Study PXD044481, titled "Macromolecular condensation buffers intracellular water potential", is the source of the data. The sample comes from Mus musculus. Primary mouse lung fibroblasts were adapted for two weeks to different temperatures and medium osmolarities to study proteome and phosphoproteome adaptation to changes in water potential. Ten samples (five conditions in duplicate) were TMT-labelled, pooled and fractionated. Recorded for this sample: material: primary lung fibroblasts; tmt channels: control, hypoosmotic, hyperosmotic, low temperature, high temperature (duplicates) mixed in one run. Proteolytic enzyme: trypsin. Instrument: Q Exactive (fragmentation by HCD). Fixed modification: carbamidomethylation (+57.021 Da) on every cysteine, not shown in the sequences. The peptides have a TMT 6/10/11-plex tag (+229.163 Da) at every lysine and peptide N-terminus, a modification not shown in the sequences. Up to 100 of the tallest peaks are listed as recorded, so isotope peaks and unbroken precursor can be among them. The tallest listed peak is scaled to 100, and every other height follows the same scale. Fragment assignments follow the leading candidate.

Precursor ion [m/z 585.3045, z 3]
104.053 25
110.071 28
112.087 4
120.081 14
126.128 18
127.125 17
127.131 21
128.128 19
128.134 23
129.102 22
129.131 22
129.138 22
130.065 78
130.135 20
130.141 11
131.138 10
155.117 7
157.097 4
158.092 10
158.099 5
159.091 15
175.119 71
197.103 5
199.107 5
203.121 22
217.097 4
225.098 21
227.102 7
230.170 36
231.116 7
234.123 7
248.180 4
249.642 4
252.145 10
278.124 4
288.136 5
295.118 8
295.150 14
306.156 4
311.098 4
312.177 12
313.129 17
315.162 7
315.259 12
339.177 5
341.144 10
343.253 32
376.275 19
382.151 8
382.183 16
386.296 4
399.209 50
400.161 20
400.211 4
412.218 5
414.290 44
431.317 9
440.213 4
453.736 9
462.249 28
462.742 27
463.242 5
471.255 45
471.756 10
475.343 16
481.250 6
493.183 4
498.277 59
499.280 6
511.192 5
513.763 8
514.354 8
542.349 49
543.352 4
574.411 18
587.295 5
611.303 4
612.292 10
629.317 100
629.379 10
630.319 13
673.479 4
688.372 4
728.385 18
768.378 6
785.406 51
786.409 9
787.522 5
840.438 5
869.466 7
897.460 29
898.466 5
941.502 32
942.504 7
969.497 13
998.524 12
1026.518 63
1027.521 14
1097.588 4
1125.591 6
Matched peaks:
mz,ion
104.053,immonium M
110.071,immonium H
112.087,immonium R-NH3
126.128,tag reporter
127.125,tag reporter
127.131,tag reporter
128.128,tag reporter
128.134,tag reporter
129.102,int GV-CO
129.131,tag reporter
129.138,tag reporter
130.135,tag reporter
130.141,tag reporter
131.138,tag reporter
157.097,int GV
158.092,y1-NH3+
159.091,immonium W
175.119,y1+
197.103,int SH-CO
203.121,int VM-CO
225.098,int SH
230.170,tag ion
231.116,int VM
249.642,y4++
288.136,int GVM
295.150,y2-NH3+
306.156,y5-H2O++
312.177,y2+
315.162,y5++
315.259,a1+
343.253,b1+
382.183,y3-NH3+
386.296,a2+
399.209,y3+
400.211,y3+ 13C
414.290,b2+
481.250,y4-NH3+
498.277,y4+
499.280,y4+ 13C
514.354,a3+
542.349,b3+
543.352,b3+ 13C
611.303,y5-H2O+
612.292,y5-NH3+
629.317,y5+
629.379,b4+
630.319,y5+ 13C
728.385,y6+
768.378,y7-NH3+
785.406,y7+
786.409,y7+ 13C
941.502,a7+
942.504,a7+ 13C
969.497,b7+
998.524,a8+
1026.518,b8+
1027.521,b8+ 13C
1097.588,a9+
1125.591,b9+
First choice: LAQSN[-17.0265]GWGVMVSHR
Confidence: medium